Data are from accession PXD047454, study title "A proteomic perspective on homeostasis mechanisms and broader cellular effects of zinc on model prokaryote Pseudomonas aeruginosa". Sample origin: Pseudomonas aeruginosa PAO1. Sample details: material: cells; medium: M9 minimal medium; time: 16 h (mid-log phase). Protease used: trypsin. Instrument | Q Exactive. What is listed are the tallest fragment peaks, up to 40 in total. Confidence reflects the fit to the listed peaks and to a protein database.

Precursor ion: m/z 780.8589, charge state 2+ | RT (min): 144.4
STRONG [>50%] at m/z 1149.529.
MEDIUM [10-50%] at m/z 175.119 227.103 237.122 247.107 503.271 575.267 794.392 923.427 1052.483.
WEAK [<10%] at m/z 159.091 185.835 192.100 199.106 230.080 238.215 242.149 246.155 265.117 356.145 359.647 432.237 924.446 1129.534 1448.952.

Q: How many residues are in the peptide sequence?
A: 12 amino acid residues.

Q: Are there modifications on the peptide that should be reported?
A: No modifications to list.

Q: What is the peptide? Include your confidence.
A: YTFPEEYQAWAR
Confidence in the match: almost certain

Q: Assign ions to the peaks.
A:
175.12  y1+
246.16  y2+
432.24  y3+
503.27  y4+
794.39  y6+
923.43  y7+
1052.48  y8+
1149.53  y9+
575.27  y9++
265.12  b2+
247.11  b2-H2O+
237.12  a2+
199.11  int(PE-CO)
227.10  int(PE)
356.15  int(PEE)
159.09  immonium W

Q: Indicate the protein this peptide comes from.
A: Oxaloacetate decarboxylase (PA4872, Q9HUU1), residues 269 to 280.

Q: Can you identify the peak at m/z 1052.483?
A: Peak at m/z 1052.483, assigned y8+: the last 8 residues (EEYQAWAR), charge 1+.

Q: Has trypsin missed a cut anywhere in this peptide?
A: No missed sites.